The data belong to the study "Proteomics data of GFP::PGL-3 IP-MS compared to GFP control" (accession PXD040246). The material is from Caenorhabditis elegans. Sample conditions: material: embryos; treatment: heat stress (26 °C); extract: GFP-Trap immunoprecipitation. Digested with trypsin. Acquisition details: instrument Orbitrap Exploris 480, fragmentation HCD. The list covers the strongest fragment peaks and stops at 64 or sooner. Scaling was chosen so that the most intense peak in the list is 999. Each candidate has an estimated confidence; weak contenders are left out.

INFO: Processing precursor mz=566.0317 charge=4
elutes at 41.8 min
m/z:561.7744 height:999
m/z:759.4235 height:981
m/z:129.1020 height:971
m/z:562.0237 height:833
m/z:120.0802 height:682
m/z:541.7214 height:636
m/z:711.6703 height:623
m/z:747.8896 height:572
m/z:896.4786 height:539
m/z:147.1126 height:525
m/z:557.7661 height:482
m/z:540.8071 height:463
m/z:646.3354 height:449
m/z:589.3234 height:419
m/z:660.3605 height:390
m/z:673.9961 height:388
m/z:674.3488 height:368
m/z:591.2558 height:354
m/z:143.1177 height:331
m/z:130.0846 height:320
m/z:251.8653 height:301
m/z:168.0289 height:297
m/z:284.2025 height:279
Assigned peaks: 129.1020 = y1-H2O; 130.0846 = y1-NH3; 147.1126 = y1; 540.8071 = y9++; 541.7214 = b9++; 561.7744 = prec-NH3++++; 562.0237 = prec-NH3++++ 13C; 591.2558 = b10++; 646.3354 = y5; 711.6703 = y18+++; 747.8896 = y13++; 759.4235 = y6; 896.4786 = y7
Leading candidate: KDEHEQDEAVIAHLEEQLK (0.90)
Modified residues: none
Molecular formula: C96H153N27O36
Cleavages seen: 8 of 18
Species: Caenorhabditis elegans
Residues the ladder does not order: D2-Q6, D7-A9, I11-A12, E15-L18